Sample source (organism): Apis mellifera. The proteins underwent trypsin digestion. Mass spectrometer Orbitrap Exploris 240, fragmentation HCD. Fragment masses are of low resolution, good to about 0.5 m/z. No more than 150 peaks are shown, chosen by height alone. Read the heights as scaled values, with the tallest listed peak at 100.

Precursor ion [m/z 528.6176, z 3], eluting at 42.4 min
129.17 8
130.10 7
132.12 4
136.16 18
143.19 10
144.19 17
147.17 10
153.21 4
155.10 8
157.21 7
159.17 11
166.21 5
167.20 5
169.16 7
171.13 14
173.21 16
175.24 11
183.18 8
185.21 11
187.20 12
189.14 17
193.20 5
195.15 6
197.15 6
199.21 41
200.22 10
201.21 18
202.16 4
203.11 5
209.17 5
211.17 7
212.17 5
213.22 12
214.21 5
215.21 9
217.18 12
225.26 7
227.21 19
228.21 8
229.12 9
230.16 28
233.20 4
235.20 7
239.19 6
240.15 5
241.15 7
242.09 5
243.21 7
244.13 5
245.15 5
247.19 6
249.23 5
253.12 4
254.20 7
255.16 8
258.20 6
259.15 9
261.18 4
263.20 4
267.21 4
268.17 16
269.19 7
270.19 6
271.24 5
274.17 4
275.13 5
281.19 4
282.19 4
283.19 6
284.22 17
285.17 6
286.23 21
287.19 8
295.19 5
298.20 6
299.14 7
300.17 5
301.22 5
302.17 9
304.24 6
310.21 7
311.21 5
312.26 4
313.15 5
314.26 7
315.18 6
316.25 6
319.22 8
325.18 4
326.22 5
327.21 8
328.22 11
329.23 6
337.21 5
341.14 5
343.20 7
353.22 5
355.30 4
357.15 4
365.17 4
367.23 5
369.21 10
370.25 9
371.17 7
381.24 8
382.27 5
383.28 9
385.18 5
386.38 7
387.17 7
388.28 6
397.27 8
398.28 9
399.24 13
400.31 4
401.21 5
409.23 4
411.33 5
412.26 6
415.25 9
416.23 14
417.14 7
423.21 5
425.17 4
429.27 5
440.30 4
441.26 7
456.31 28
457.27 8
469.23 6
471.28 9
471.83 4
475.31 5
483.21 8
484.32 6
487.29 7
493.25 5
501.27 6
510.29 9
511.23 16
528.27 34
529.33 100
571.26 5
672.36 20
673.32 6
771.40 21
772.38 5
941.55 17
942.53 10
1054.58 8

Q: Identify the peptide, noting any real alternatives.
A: DTSLILGIVTDHGSR, 99%

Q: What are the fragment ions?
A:
mz,ion
157.21,y1-H2O
175.24,y1
189.14,a2
217.18,b2
286.23,y5++ or b3-H2O
304.24,b3
319.22,y3
386.38,y7++
399.24,b4-H2O
400.31,b4-H2O 13C
456.31,y4
457.27,y4 13C
471.28,y9++
571.26,y5
672.36,y6
673.32,y6 13C
771.40,y7
772.38,y7 13C
941.55,y9
942.53,y9 13C
1054.58,y10

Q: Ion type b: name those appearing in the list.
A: b2 and b3.

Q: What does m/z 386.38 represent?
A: The ion y7++ accounts for m/z 386.38: the last 7 residues (VTDHGSR), charge 2+.